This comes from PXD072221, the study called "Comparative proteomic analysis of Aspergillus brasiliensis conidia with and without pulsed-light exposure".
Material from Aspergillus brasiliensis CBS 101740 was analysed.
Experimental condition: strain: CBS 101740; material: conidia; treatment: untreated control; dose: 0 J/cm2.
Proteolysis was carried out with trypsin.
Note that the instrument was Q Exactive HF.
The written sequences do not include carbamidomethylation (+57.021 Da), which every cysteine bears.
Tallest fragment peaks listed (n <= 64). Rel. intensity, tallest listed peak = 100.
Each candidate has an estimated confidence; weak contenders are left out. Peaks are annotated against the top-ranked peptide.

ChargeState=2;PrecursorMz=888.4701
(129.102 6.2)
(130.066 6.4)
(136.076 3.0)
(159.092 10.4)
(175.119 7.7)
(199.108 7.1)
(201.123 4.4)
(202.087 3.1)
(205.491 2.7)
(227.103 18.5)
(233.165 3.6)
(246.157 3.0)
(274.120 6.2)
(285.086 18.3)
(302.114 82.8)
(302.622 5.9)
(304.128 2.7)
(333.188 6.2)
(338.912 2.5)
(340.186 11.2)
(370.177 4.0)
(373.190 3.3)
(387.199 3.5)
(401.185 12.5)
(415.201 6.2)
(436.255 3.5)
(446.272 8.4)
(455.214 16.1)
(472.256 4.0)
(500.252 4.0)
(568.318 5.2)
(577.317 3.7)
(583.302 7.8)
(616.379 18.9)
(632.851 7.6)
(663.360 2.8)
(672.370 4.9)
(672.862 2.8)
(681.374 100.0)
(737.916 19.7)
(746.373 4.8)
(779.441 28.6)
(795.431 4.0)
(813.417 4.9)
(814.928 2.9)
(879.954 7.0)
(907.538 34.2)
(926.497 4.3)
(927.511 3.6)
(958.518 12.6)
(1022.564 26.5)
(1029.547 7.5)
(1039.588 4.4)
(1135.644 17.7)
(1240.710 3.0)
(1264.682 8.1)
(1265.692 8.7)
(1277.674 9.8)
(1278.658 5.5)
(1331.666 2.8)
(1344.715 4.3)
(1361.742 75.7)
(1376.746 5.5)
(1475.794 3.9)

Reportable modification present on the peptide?
The answer is no.

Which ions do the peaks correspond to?
136.076 -> Imm-Y, 159.092 -> Imm-W, 175.119 -> y1, 199.108 -> int PE-CO, 201.123 -> int IS, 227.103 -> int PE, 246.157 -> y2, 274.120 -> a2, 302.114 -> b2, 333.188 -> y3, 340.186 -> int IPE, 387.199 -> a3, 415.201 -> b3, 446.272 -> y4, 455.214 -> int DIPE, 616.379 -> y6, 632.851 -> y11^2, 672.370 -> y12-H2O^2, 672.862 -> y12-NH3^2, 681.374 -> y12^2, 737.916 -> y13^2, 746.373 -> int PELDKY, 779.441 -> y7, 795.431 -> y14^2, 879.954 -> precursor-NH3^2, 907.538 -> y8, 1022.564 -> y9, 1135.644 -> y10, 1264.682 -> y11, 1265.692 -> y11 13C, 1344.715 -> y12-NH3, 1361.742 -> y12

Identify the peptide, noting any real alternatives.
* WDIPELDKYGIISAR, 0.99